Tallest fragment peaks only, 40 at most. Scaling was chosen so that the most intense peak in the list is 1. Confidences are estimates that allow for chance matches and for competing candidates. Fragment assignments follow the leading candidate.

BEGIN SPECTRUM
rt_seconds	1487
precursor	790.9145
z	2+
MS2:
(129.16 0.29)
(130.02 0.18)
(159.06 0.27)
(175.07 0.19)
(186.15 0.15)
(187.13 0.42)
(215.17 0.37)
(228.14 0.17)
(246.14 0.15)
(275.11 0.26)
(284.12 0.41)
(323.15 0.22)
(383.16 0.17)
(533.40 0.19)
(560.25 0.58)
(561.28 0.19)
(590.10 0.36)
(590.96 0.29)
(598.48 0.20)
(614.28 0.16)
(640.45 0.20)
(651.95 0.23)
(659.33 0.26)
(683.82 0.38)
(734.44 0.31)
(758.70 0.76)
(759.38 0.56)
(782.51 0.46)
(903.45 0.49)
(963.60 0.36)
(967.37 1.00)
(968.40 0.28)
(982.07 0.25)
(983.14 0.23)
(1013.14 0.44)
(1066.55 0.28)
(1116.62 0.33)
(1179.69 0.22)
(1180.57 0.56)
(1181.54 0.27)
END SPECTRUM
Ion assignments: 967.37 [y9]; 1180.57 [y11]; 187.13 [a2]; 284.12 [b3-H2O]; 683.82 [y13++]; 215.17 [b2]; 734.44 [y14++]; 129.16 [y1-H2O]; 1066.55 [y10]; 968.40 [y9 isotope]; 1181.54 [y11 isotope]; 640.45 [y12++]; 383.16 [b4-H2O]; 614.28 [b6]; 186.15 [y2-H2O]
Proposed sequence: ITSVNVGGM[+15.9949]AFRQGK
Certainty: 90%
Mass error: +0.2 ppm | Intensity explained: 40% | Backbone bonds with an ion: 6 of 14 | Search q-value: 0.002 | Neutral mass: 1579.814 Da | Stretches of unproven order: G7-K15

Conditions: Digestion protease: trypsin. Acquisition details: instrument Orbitrap Fusion, fragmentation HCD. Fragment masses are of low resolution, good to about 0.5 m/z.